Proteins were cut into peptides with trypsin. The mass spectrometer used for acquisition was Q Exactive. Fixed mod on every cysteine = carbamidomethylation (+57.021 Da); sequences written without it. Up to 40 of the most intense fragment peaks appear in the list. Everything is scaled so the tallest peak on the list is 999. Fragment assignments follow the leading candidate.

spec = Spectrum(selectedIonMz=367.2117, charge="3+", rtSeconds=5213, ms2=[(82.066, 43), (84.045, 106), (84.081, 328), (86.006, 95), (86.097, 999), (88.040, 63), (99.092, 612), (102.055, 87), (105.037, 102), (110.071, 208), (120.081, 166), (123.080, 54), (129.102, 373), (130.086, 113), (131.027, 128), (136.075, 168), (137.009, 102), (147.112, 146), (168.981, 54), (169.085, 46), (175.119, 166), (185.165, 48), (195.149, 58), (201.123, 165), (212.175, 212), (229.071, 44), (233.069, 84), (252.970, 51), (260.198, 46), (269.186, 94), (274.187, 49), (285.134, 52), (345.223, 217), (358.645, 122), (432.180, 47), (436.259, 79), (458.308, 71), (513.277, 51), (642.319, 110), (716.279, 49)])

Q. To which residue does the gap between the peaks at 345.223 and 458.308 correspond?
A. The gap equals 113.085 and corresponds to leucine or isoleucine (L/I), which has a residue mass of 113.084.

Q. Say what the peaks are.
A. 175.119 -> y1, 274.187 -> y2, 345.223 -> y3, 458.308 -> y4, 436.259 -> y7²⁺, 513.277 -> b4, 642.319 -> b5, 88.040 -> a1, 201.123 -> a2, 84.045 -> Imm-E-H2O, 86.097 -> Imm-L/I, 102.055 -> Imm-E

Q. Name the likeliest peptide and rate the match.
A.
1. DLRQELAVR - 0.99

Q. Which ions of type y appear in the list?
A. y1, y2, y3, y4 and y7.

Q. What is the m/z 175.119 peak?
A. The ion y1 gives the peak at m/z 175.119; it corresponds to the last residue (R), charge 1+.

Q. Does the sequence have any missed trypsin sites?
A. 1, namely after R3.

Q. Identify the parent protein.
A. Nuclear distribution protein nudE-like 1 (Ndel1, Q78PB6, Rattus norvegicus), residues 176 to 184; it is shared, with other genes numbering 2.